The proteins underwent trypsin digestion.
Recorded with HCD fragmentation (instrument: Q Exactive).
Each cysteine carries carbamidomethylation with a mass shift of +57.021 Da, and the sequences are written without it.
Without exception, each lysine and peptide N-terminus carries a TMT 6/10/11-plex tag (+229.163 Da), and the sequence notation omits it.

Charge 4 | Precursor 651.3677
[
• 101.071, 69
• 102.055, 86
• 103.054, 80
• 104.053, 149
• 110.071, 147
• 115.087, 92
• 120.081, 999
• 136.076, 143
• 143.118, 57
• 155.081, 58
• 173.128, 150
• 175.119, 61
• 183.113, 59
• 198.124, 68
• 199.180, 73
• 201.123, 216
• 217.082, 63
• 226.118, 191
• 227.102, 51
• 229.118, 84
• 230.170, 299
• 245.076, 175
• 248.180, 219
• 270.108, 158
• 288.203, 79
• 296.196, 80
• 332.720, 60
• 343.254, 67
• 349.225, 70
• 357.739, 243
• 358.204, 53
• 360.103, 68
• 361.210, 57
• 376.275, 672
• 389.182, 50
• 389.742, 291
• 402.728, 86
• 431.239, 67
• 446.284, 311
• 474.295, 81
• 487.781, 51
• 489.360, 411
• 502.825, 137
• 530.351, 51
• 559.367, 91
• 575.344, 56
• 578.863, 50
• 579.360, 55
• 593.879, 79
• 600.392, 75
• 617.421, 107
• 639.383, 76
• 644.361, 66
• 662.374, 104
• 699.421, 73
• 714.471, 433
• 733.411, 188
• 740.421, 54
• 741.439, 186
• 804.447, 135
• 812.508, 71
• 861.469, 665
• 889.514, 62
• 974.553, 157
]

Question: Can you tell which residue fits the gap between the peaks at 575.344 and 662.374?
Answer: That is a gap of 87.030, so it matches serine (S) (residue mass 87.032).

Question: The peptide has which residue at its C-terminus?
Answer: Lysine (K)

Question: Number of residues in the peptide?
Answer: 20 residues long.

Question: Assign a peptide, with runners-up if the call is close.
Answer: MITSAAGIISLLDEDEPQLK (confident)

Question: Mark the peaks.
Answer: 101.071: Q immonium; 102.055: E immonium; 104.053: M immonium; 230.170: cleaved tag; 349.225: y4-NH3²⁺; 357.739: y4²⁺; 360.103: int DED; 361.210: b1; 376.275: y1; 474.295: b2; 489.360: y2; 575.344: b3; 600.392: y3-NH3; 617.421: y3; 644.361: b4-H2O; 662.374: b4; 714.471: y4; 733.411: b5; 804.447: b6; 861.469: b7; 974.553: b8

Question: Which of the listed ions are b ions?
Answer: b1, b2, b3, b4, b5, b6, b7 and b8.

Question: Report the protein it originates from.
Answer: 26S proteasome non-ATPase regulatory subunit 1 (PSMD1, I3J315), residues 1 to 20.

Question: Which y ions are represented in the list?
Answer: y1, y2, y3 and y4.

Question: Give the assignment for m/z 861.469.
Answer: That's b7 at m/z 861.469, in other words the first 7 residues (MITSAAG), charge 1+.